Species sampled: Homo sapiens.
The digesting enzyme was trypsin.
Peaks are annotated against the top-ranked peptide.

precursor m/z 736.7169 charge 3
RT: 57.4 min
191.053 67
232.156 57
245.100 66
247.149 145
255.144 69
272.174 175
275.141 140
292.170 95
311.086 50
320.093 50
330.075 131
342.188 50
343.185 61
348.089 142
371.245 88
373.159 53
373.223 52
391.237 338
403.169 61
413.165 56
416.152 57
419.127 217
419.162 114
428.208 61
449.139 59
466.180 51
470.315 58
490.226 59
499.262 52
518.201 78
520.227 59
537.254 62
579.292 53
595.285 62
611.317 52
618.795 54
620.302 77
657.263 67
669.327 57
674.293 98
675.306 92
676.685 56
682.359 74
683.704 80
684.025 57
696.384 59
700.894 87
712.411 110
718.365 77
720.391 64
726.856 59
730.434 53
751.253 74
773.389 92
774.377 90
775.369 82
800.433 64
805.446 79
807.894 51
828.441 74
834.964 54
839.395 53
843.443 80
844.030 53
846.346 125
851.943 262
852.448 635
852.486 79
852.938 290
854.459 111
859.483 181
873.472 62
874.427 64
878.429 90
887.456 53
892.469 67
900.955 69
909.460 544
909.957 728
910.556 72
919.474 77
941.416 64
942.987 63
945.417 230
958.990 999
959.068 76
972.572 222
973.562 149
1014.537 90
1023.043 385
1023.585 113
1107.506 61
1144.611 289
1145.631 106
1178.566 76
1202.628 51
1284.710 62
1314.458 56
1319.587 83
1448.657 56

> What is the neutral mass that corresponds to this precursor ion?
Mass (neutral) 2207.129 Da, computed as (m/z − 1.00728) × 3.

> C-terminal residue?
R = arginine.

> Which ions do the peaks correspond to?
272.174	y2 +PR
371.245	y3 +V
470.315	y4 +V
712.411	y6 +NQ
859.483	y7 +F
972.572	y8 +I
1144.611	y10 +GD
800.433	y14^2
851.943	y15^2 +C
909.460	y16^2 +D
958.990	y17^2 +V
1023.043	y18^2 +K
682.359	y18^3
292.170	b2 +YK
391.237	b3 +V
618.795	b11^2
919.474	b16^2
255.144	y2-NH3
843.443	y15-NH3^2
900.955	y16-NH3^2
1014.537	y18-NH3^2
275.141	b2-NH3
373.223	b3-H2O
348.089	int(DCE)
403.169	int(CEAV)
419.127	int(DCEA)
909.957	y16^2 isotope

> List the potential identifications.
YKVDCEAVRGDIFNQVVPR, 99%